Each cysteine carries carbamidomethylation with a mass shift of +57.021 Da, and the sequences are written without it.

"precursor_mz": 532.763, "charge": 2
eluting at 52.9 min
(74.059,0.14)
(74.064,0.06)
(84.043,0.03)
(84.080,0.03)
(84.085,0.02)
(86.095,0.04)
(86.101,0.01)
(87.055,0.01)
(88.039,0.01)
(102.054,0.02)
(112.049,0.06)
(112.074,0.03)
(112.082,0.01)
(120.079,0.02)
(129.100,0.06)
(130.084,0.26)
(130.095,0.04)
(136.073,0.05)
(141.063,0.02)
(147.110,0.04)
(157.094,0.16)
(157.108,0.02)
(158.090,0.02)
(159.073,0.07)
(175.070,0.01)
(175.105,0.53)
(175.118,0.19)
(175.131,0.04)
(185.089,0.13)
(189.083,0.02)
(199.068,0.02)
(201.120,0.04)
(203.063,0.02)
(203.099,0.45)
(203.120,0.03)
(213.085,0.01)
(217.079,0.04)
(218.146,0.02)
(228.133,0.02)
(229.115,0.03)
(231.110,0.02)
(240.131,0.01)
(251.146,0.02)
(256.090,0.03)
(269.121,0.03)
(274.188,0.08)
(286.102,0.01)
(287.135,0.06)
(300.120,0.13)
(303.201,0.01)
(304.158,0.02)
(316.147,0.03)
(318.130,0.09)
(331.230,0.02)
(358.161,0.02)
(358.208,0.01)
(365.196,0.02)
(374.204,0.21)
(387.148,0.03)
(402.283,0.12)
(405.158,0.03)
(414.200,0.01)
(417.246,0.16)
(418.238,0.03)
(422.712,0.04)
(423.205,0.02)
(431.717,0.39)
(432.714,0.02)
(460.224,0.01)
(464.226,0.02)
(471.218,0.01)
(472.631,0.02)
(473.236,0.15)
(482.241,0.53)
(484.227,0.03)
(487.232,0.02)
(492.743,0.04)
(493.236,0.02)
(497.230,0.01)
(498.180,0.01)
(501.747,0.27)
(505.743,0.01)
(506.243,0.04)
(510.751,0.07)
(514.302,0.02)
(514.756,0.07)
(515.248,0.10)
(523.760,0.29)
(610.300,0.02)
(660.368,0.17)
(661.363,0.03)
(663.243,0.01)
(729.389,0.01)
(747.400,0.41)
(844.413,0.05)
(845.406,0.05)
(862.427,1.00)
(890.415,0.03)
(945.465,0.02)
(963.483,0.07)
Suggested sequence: TTDSEEKVR (prob. 0.99)
Modifications: none | Molecular formula: C42H73N13O19 | Intensity explained: 54% | Taxon: Saccharomyces cerevisiae | Measured neutral mass: 1063.511 Da
Marked peaks:
ion	m/z
a1	74.059
imm. E-H2O	84.043
imm. K-NH3	84.080
imm. D	88.039
imm. E	102.054
y1-H2O	157.108
y1-NH3	158.090
y1	175.118
y2	274.188
b3-H2O	300.120
b3	318.130
y6-H2O^2	365.196
y6^2	374.204
b4-H2O	387.148
y3	402.283
b4	405.158
y7-H2O^2	422.712
y7-NH3^2	423.205
y7^2	431.717
y8-H2O^2	473.236
y8^2	482.241
y4-NH3	514.302
prec-H2O^2	523.760
y5	660.368
b6	663.243
y6-H2O	729.389
y6	747.400
y7-H2O	844.413
y7-NH3	845.406
y7	862.427
b8	890.415
y8-H2O	945.465
y8	963.483

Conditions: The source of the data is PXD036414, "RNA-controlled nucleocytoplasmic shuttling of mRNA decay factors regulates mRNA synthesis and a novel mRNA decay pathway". The sample was taken from Saccharomyces cerevisiae. The protease here was trypsin. Peptides were fragmented with HCD and the spectra were recorded on Q Exactive.